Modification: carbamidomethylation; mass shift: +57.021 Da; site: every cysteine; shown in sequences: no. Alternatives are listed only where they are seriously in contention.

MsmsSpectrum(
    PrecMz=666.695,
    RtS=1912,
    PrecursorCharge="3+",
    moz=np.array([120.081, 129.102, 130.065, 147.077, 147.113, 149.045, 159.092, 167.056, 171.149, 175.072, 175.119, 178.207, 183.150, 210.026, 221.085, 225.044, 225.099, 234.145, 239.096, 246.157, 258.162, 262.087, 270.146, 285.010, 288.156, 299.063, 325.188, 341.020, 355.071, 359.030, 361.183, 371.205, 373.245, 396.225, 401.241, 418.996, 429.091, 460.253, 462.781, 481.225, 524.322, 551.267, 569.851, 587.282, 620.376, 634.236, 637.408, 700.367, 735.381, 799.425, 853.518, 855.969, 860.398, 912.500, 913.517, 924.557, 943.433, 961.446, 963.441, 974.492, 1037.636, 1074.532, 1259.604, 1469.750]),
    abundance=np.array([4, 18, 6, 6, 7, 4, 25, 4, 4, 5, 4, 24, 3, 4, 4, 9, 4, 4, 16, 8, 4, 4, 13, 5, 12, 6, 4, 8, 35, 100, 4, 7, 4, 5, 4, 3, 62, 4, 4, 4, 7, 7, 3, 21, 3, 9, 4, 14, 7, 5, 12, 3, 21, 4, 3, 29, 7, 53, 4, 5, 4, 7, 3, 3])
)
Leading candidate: SSLLKPLNAITCISEHSK, 0.99
Modifications: only the fixed ones | Theoretical neutral mass: 1997.0616 Da | Explained intensity: 42% | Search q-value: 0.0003 | Species: Homo sapiens
Marked peaks: y1 147.113 | y2 234.145 | y3 371.205 | y5 587.282 | y6 700.367 | y7 860.398 | y8 961.446 | y8++ 481.225 | y9 1074.532 | y11 1259.604 | y13 1469.750 | y13++ 735.381 | y14++ 799.425 | y15++ 855.969 | y16++ 912.500 | b2 175.072 | b3 288.156 | b4 401.241 | b8 853.518 | b9 924.557 | b9++ 462.781 | b10 1037.636 | b11++ 569.851 | y1-H2O 129.102 | y8-H2O 943.433 | b3-H2O 270.146 | a2 147.077 | a4 373.245 | internal PLN 325.188 | internal PLNA 396.225

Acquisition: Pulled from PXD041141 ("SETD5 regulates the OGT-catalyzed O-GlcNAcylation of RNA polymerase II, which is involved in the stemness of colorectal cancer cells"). The analysed material came from Homo sapiens. The sample: material: cells; genotype: overexpression of Flag-tagged SETD5 and OGT; treatment: Thiamet-G (OGA inhibitor); extract: anti-FLAG immunoprecipitation, SETD5 gel band in-gel tryptic digest. Digestion enzyme: trypsin. Measured on Orbitrap Fusion Lumos (HCD).